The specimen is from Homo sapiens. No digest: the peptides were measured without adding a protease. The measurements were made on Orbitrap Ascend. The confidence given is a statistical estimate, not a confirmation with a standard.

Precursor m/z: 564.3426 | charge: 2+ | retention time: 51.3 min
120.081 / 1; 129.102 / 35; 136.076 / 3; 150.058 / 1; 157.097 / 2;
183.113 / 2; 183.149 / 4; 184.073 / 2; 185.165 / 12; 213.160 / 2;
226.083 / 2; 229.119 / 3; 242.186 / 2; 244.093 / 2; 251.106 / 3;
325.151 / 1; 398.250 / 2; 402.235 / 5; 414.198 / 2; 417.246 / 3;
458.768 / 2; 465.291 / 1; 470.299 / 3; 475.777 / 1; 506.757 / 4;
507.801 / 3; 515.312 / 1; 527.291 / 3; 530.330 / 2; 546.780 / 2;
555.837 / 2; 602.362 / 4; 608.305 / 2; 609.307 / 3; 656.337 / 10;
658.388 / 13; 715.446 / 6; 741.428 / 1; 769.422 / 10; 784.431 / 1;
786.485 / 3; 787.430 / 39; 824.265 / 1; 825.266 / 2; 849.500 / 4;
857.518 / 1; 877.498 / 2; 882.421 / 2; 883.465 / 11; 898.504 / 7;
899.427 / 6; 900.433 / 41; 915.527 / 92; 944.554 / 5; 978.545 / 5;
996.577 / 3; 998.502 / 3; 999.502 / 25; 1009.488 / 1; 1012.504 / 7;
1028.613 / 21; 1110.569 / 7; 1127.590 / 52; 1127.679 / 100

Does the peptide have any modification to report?
Nope.

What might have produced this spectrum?
VLKEQIREL
Confidence in the match: 0.99

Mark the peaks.
417.246 (y3); 530.330 (y4); 658.388 (y5); 787.430 (y6); 915.527 (y7); 1028.613 (y8); 213.160 (b2); 470.299 (b4); 996.577 (b8); 769.422 (y6-H2O); 898.504 (y7-NH3); 185.165 (a2); 1127.679 (precursor); 398.250 (int(QIR)); 527.291 (int(EQIR))
Likely also present: SPSAAITVQRV, 2+, precursor 564.82. Ions: 414.198 (b5); 602.362 (y5); 715.446 (y6); 786.485 (y7); 857.518 (y8); 944.554 (y9)